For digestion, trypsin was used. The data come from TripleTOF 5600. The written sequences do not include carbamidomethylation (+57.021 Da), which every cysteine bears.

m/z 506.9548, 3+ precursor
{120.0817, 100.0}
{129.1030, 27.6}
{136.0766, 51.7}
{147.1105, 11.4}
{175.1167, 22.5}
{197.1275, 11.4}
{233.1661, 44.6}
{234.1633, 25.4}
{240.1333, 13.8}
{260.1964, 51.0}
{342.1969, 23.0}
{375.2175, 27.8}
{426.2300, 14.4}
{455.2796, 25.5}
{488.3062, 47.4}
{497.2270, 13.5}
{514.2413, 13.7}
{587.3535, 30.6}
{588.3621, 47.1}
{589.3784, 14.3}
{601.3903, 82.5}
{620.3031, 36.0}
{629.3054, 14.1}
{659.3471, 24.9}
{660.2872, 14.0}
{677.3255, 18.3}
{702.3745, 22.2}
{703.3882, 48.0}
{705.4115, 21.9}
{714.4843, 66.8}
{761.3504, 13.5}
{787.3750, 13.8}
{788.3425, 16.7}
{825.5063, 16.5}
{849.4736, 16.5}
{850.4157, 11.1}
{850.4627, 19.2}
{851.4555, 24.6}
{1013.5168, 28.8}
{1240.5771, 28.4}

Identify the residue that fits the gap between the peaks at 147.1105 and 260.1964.
The gap comes to 113.0859. The residue that fits is leucine or isoleucine (L/I), residue mass 113.0841.

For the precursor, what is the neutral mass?
The expression (m/z − 1.00728) × 3 evaluates to 1517.843 Da.

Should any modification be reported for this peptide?
No, none to report.

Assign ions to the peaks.
129.10 (y1-H2O) | 136.08 (immonium Y) | 147.11 (y1) | 240.13 (b2-NH3) | 260.20 (y2) | 375.22 (y3) | 488.31 (y4) | 497.23 (b4-NH3) | 601.39 (y5) | 660.29 (b5-NH3) | 677.33 (b5) | 714.48 (y6) | 787.38 (b6-H2O) | 788.34 (b6-NH3) | 825.51 (y7-NH3)

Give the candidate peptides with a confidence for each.
1) QKQEYQILLDIK, probability 0.99